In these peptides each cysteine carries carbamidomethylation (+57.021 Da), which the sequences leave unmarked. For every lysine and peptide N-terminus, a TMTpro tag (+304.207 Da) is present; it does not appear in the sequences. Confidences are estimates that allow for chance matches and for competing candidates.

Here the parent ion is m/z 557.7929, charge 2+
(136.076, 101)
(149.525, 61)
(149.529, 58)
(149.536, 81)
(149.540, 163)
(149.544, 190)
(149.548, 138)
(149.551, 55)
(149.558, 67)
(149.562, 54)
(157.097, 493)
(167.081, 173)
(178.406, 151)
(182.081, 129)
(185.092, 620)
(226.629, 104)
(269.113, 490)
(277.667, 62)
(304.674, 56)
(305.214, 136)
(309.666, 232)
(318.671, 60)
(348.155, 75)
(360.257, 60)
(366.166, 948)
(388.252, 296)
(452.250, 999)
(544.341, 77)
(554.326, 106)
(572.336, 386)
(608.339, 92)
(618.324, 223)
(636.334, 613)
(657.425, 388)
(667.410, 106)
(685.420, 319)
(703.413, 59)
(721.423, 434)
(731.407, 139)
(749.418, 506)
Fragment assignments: {"y1 +Y": 182.08, "y2 +S": 269.11, "y3 +P": 366.17, "b1 +M(ox)": 452.25, "b3 +PS": 636.33, "b4 +L": 749.42, "y3-H2O": 348.16, "b3-CH4SO": 572.34, "b3-H2O": 618.32, "b4-CH4SO": 685.42, "b4-H2O": 731.41, "a3": 608.34, "a4": 721.42, "internal PS-CO": 157.10, "internal PS-H2O": 167.08, "internal PS": 185.09, "immonium Y": 136.08, "intact tag": 305.21}
Top hit: M(ox)PSLPSY, 0.99
Mods: oxidation on M1; Intensity explained: 72%; Bond coverage: 5 of 6; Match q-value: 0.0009; From protein: Transketolase (TKT, P29401); Species: Homo sapiens; Measured neutral mass: 1113.571 Da

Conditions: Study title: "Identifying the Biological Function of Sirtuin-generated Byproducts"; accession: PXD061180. The sample was sourced from Homo sapiens. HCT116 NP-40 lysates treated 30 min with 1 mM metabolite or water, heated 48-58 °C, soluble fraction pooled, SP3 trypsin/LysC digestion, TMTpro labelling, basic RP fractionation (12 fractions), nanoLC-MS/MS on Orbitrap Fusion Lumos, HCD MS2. Conditions of this sample: strain: HCT116; material: cell lysate; extract: soluble fraction after 48-58 °C heat gradient; multiplexed treatments: water control, O-acetyl-ADP-ribose, ADP-ribose, nicotinamide, NAD, AMP (1 mM each). The proteins were cleaved with trypsin. Acquired on Orbitrap Fusion Lumos with HCD.